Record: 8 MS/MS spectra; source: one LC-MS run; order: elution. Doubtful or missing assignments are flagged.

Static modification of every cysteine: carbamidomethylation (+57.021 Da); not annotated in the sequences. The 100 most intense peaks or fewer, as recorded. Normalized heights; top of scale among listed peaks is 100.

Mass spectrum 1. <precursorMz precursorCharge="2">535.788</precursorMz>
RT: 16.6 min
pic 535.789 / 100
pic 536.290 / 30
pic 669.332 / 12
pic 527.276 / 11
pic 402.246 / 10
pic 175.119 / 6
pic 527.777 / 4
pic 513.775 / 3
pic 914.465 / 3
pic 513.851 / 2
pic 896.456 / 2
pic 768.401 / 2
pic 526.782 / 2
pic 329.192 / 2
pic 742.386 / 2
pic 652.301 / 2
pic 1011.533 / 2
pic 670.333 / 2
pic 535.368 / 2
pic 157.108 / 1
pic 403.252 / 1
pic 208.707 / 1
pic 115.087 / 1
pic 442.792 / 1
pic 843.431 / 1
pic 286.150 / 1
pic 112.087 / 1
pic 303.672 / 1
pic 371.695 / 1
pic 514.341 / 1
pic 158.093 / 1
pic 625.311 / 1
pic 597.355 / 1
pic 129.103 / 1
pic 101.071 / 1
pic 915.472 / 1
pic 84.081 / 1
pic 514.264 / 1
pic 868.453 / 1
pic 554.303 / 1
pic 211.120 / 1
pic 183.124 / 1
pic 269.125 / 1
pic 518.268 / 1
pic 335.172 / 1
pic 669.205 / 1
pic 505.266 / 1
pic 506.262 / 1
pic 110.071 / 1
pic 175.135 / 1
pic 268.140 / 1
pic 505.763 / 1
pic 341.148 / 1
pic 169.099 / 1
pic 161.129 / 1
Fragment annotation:
535.789	prec++
536.290	prec++ iso1
669.332	b(6)
527.276	prec-NH3++
402.246	y(3)
175.119	y(1)
527.777	prec-NH3++ iso1
914.465	y(8)
896.456	b(8)
768.401	b(7)
526.782	prec-H2O++
329.192	b(3)
742.386	y(6)
652.301	b(6)-NH3
670.333	b(6) iso1
157.108	y(1)-H2O
403.252	y(3) iso1
843.431	y(7)
286.150	y(2)-NH3
112.087	imm. R-NH3
371.695	y(6)++
158.093	y(1)-NH3
101.071	imm. Q
915.472	y(8) iso1
554.303	b(5)
211.120	b(2)-NH3
335.172	b(6)++
341.148	internal PQD
Putative IDs:
* RATPQDVQR (confidence 0.99)
Intensity explained: 90% | Bonds covered: 7 of 8 | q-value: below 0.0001

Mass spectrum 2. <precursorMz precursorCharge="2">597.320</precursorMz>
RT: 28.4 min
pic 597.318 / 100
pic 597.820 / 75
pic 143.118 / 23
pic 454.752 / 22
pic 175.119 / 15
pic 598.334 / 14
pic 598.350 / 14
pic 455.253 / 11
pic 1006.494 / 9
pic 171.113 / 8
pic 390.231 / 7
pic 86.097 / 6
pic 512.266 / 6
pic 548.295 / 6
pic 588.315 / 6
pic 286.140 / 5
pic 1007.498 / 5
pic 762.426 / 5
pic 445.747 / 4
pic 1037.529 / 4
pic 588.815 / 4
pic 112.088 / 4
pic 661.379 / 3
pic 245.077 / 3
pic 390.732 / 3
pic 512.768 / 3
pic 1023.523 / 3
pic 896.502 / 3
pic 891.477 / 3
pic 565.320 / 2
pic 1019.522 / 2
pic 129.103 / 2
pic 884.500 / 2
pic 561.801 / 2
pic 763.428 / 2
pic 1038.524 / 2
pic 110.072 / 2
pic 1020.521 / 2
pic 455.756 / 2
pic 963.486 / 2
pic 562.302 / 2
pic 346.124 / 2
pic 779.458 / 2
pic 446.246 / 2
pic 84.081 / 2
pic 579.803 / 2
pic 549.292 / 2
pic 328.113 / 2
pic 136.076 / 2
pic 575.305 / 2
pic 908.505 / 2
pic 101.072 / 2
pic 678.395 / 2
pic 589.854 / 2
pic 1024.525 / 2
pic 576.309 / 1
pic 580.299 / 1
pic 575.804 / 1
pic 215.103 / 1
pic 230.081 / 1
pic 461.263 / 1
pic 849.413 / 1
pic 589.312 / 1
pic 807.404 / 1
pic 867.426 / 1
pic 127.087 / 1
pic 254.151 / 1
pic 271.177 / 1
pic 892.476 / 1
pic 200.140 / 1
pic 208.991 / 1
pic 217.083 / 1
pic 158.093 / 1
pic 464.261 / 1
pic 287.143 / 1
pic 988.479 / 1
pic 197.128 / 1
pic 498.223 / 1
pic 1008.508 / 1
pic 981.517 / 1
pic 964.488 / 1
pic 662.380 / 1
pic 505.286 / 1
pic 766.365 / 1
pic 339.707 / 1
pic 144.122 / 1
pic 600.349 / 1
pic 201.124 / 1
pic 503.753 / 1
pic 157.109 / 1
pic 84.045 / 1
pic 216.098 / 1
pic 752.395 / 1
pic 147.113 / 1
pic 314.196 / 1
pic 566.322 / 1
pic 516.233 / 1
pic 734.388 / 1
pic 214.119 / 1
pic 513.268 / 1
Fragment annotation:
597.318	prec++
597.820	prec++ iso1
143.118	a(2)
454.752	y(7)++
175.119	y(1)
455.253	y(7)++ iso1
1006.494	y(8)-NH3
171.113	b(2)
390.231	y(6)++
86.097	imm. L/I
512.266	y(8)++
548.295	y(4)-NH3
588.315	prec-H2O++
286.140	b(3)
1007.498	y(8)-NH3 iso1
762.426	y(6)-NH3
445.747	y(7)-H2O++
588.815	prec-H2O++ iso1
112.088	imm. R-NH3
661.379	y(5)-NH3
245.077	internal DE
390.732	y(6)++ iso1
512.768	y(8)++ iso1
1023.523	y(8)
891.477	y(7)-NH3
565.320	y(4)
1019.522	b(9)
561.801	y(9)++
763.428	y(6)-NH3 iso1
1020.521	b(9) iso1
455.756	y(7)++ iso2
562.302	y(9)++ iso1
346.124	internal DET
779.458	y(6)
446.246	y(7)-H2O++ iso1
328.113	internal DET-H2O
908.505	y(7)
1024.525	y(8) iso1
215.103	internal VD
461.263	y(3)-NH3
589.312	prec-H2O++ iso2
892.476	y(7)-NH3 iso1
217.083	internal DE-CO
158.093	y(1)-NH3
287.143	b(3) iso1
498.223	b(5)-H2O
1008.508	y(8)-NH3 iso2
662.380	y(5)-NH3 iso1
339.707	y(5)++
144.122	a(2) iso1
201.124	internal LS
503.753	y(8)-NH3++
157.109	y(1)-H2O
84.045	imm. E-H2O
314.196	y(2)-NH3
566.322	y(4) iso1
516.233	b(5)
513.268	y(8)++ iso2
Putative IDs:
* AVDETLSFRR (confidence 0.99)
Intensity explained: 82% | Bonds covered: 7 of 9 | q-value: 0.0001

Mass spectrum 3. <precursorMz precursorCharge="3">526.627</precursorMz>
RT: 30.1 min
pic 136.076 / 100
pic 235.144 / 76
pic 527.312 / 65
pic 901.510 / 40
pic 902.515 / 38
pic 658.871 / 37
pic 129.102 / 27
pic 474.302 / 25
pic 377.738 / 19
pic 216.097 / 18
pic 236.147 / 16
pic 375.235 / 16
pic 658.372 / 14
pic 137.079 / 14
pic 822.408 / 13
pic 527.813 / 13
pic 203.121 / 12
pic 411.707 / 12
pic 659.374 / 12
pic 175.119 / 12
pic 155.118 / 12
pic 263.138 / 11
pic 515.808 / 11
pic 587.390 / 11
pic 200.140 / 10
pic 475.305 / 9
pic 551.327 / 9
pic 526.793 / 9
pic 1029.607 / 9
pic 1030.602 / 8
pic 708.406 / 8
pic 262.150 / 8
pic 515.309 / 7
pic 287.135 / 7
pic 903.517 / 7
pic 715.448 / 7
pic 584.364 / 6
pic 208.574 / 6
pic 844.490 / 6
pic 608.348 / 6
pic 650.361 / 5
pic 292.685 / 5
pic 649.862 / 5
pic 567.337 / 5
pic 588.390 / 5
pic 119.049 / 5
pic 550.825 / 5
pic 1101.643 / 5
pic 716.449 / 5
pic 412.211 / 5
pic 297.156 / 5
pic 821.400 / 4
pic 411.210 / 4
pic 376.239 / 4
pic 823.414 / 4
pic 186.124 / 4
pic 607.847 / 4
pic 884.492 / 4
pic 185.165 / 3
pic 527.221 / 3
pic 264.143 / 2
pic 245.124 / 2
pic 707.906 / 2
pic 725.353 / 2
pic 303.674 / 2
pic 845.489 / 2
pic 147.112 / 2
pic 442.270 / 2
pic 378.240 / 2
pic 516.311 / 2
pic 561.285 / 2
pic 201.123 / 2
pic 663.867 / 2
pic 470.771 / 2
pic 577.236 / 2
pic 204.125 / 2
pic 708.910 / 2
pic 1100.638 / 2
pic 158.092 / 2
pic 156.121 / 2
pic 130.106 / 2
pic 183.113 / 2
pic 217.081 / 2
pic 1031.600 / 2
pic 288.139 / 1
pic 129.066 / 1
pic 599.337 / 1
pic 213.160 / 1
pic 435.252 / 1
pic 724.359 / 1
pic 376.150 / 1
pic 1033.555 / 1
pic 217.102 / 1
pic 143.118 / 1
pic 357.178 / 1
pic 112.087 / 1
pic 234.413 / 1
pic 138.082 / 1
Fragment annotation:
136.076	imm. Y
235.144	a(2)
901.510	y(8)
902.515	y(8) iso1
658.871	b(12)++
474.302	y(4)
216.097	internal TN
236.147	a(2) iso1
375.235	y(3)
658.372	y(12)++
137.079	imm. Y iso1
659.374	b(12)++ iso1
175.119	y(1)
263.138	b(2)
587.390	y(5)
200.140	internal AK
475.305	y(4) iso1
1029.607	y(9)
1030.602	y(9) iso1
262.150	y(2)
515.309	y(9)++
287.135	internal TNA
903.517	y(8) iso2
715.448	y(6)
844.490	y(7)
608.348	y(11)++ iso1
650.361	b(12)-NH3++
649.862	b(12)-H2O++
588.390	y(5) iso1
550.825	y(10)++
716.449	y(6) iso1
376.239	y(3) iso1
186.124	internal KG
607.847	y(11)++
884.492	y(8)-NH3
185.165	internal IV-CO
264.143	b(2) iso1
245.124	b(2)-H2O
707.906	y(13)++
845.489	y(7) iso1
201.123	internal VT
1100.638	y(10)
158.092	y(1)-NH3
183.113	internal VT-H2O
1031.600	y(9) iso2
288.139	internal TNA iso1
599.337	y(11)-NH3++
213.160	internal IV
217.102	internal TN iso1
112.087	imm. R-NH3
138.082	imm. Y iso2
Putative IDs:
* YVTNAKGEQIVISR (confidence 0.99)
Intensity explained: 66% | Bonds covered: 13 of 13 | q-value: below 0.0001

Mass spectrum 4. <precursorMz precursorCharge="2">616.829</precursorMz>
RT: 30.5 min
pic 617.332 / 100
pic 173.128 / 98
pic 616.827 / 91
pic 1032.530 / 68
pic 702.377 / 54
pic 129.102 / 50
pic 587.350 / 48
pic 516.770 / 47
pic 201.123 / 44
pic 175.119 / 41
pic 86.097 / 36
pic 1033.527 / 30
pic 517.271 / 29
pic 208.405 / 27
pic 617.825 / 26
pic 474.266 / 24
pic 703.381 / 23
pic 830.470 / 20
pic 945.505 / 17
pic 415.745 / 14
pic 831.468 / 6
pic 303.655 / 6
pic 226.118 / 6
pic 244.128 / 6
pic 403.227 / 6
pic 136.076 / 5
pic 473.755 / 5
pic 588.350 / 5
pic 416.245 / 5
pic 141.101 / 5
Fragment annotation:
617.332	prec++ iso1
173.128	a(2)
616.827	prec++
1032.530	y(9)
702.377	y(6)
587.350	y(5)
516.770	y(9)++
201.123	b(2)
175.119	y(1)
86.097	imm. L/I
1033.527	y(9) iso1
517.271	y(9)++ iso1
474.266	y(4)
703.381	y(6) iso1
830.470	y(7)
945.505	y(8)
831.468	y(7) iso1
244.128	internal DK
403.227	y(3)
588.350	y(5) iso1
Putative IDs:
* SLSDKDLALDR (confidence 0.99)
Intensity explained: 84% | Bonds covered: 8 of 10 | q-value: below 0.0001

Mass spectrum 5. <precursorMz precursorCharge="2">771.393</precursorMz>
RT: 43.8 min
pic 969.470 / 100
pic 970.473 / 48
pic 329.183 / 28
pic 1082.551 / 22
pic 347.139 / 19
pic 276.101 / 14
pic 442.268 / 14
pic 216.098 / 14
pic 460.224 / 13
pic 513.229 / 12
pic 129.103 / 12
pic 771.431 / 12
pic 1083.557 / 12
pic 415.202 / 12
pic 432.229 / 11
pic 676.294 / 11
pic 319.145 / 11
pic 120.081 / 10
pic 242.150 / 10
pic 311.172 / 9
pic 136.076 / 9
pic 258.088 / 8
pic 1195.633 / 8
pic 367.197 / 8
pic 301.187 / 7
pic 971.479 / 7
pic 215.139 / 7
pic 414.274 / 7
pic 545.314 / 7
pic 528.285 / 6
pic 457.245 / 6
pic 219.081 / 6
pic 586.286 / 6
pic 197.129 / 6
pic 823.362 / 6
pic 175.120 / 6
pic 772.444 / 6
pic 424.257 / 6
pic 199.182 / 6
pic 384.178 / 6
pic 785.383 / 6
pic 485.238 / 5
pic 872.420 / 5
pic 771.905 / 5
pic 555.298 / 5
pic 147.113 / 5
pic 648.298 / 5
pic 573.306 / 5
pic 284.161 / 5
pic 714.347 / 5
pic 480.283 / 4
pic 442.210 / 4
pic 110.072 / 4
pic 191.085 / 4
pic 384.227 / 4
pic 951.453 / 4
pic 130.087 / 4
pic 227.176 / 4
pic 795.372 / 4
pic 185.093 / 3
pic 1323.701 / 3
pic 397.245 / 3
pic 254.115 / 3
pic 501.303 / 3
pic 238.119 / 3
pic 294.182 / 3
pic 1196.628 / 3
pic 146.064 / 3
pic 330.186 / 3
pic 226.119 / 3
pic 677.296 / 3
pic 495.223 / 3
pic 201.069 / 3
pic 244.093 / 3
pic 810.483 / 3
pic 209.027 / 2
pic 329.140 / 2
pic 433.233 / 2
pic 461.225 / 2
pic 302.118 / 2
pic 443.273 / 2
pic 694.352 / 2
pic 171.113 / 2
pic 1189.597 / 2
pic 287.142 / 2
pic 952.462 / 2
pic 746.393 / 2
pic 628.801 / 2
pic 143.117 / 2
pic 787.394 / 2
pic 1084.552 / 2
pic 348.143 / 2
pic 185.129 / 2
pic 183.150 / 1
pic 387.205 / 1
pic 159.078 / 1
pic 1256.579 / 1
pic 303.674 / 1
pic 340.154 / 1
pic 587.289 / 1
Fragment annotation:
969.470	y(8)
970.473	y(8) iso1
329.183	internal SGAL
1082.551	y(9)
347.139	b(4)
276.101	b(3)
216.098	internal SGA
460.224	b(5)
513.229	internal PSAQE
129.103	y(1)-H2O
1083.557	y(9) iso1
432.229	a(5)
676.294	internal PSAQEY
319.145	a(4)
120.081	imm. F
242.150	internal GAL
136.076	imm. Y
258.088	b(3)-H2O
1195.633	y(10)
971.479	y(8) iso2
545.314	a(6)
457.245	y(3)
219.081	b(2)
586.286	y(4)
199.182	internal LL-CO
785.383	y(6)
485.238	y(8)++
872.420	y(7)
555.298	b(6)-H2O
147.113	y(1)
573.306	b(6)
714.347	y(5)
442.210	b(5)-H2O
191.085	a(2)
951.453	y(8)-H2O
130.087	y(1)-NH3
227.176	internal LL
185.093	internal PS
1323.701	y(12)
294.182	y(2)
1196.628	y(10) iso1
330.186	internal SGAL iso1
677.296	internal PSAQEY iso1
201.069	b(2)-H2O
433.233	a(5) iso1
461.225	b(5) iso1
952.462	y(8)-H2O iso1
1084.552	y(9) iso2
348.143	b(4) iso1
185.129	internal AL
159.078	internal SA
587.289	y(4) iso1
Putative IDs:
* MSGALLPSAQEYFK (confidence 0.99)
Intensity explained: 71% | Bonds covered: 12 of 13 | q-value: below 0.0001

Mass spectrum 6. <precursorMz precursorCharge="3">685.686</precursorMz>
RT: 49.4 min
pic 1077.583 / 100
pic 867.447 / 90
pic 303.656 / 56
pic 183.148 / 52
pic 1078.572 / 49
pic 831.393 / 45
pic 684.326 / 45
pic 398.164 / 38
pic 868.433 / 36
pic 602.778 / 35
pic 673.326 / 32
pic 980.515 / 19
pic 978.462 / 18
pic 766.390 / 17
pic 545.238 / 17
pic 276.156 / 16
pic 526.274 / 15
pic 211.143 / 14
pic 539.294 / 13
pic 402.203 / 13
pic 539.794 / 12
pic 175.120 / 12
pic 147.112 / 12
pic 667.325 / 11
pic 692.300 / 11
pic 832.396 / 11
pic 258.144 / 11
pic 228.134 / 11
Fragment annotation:
1077.583	y(9)
867.447	y(7)
183.148	internal PL-CO
831.393	b(8)
398.164	internal PGQD
980.515	y(8)
978.462	b(9)
766.390	y(6)
276.156	y(2)
211.143	internal PL
539.294	y(9)++
539.794	y(9)++ iso1
147.112	y(1)
667.325	y(5)
692.300	internal PGQDFF
832.396	b(8) iso1
258.144	y(2)-H2O
Putative IDs:
* SAKPGQDFFPLTVDYLEK (confidence 0.45)
* SAKPGQDFFPLTVDYIEK (confidence 0.45)
The sequence fits with Ile and with Leu.

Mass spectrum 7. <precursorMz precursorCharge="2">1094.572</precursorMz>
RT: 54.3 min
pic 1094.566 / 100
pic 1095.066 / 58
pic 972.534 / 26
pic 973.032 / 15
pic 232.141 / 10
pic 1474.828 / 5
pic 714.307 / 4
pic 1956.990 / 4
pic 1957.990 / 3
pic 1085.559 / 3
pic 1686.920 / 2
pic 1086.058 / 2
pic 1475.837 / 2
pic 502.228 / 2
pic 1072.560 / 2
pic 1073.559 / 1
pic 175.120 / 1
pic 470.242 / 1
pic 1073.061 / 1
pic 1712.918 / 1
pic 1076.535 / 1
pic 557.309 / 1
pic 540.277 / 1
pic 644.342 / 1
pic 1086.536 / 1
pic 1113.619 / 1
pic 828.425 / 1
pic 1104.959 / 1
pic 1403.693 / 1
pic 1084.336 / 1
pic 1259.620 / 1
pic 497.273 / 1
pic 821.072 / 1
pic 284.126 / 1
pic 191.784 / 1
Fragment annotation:
1094.566	prec++
1095.066	prec++ iso1
972.534	y(18)++
973.032	y(18)++ iso1
232.141	y(2)
1474.828	y(14)
714.307	b(6)
1956.990	b(18)
1957.990	b(18) iso1
1085.559	prec-H2O++
1686.920	y(16)
1086.058	prec-H2O++ iso1
1475.837	y(14) iso1
502.228	b(4)
175.120	y(1)
557.309	y(5)
540.277	y(5)-NH3
644.342	y(6)
1113.619	y(11)
1259.620	b(11)
Putative IDs:
* (ac)-SDTRPDTLFALTALSPIDGR (confidence 0.90)
Intensity explained: 95% | Bonds covered: 9 of 19 | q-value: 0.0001

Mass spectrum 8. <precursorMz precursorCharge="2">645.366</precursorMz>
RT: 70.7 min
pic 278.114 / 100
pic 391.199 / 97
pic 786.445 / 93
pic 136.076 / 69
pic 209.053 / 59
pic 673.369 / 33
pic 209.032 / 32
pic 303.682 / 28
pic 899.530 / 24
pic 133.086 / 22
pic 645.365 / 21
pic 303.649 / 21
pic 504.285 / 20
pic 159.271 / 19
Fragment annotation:
391.199	y(3)
786.445	b(7)
673.369	b(6)
899.530	b(8)
645.365	prec++
504.285	y(4)
Putative IDs:
* MKPTKSILSER (confidence 0.90)
Intensity explained: 45% | Bonds covered: 3 of 10 | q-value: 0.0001

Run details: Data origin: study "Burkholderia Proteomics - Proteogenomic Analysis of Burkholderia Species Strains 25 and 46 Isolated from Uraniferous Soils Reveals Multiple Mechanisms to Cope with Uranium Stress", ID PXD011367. This one is from Burkholderia sp. H5.7(2011). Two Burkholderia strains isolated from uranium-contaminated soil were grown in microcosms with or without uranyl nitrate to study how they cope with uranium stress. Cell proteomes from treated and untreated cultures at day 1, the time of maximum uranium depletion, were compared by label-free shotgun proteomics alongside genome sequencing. Digestion: trypsin. The data come from Q Exactive.